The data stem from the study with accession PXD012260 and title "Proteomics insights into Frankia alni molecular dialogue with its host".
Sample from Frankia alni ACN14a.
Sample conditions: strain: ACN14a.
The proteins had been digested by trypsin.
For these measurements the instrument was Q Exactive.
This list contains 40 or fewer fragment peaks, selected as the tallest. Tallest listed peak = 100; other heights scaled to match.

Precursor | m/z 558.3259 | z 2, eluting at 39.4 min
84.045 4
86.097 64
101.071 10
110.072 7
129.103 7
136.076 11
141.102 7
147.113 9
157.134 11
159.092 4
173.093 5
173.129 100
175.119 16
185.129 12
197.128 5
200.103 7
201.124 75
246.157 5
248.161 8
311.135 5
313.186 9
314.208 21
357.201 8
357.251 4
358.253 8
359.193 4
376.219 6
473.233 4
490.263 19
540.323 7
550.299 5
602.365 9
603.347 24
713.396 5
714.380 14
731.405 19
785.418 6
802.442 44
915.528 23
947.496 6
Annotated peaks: 147.113 -> y1 +K, 248.161 -> y2 +T, 376.219 -> y3 +Q, 490.263 -> y4 +N, 603.347 -> y5 +L, 731.405 -> y6 +Q, 802.442 -> y7 +A, 915.528 -> y8 +L, 201.124 -> b2 +SL, 314.208 -> b3 +L, 129.103 -> y1-H2O, 359.193 -> y3-NH3, 473.233 -> y4-NH3, 713.396 -> y6-H2O, 714.380 -> y6-NH3, 357.201 -> y6-H2O++, 785.418 -> y7-NH3, 173.129 -> a2, 157.134 -> internal LA-CO, 185.129 -> internal LA, 200.103 -> internal AQ, 313.186 -> internal LAQ, 84.045 -> Imm-Q-NH3, 86.097 -> Imm-L/I, 101.071 -> Imm-Q
Matches:
  SLLAQLNQTK | 99%
PTMs: none | Molecular formula: C48H86N14O16 | Mass error: +2.4 ppm | Matched intensity: 83% | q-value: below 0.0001 | Protein match: Leucine-binding protein domain-containing protein (FRAAL3824, Q0RJ46) | Species: Frankia alni | Stretches of unproven order: S1-L2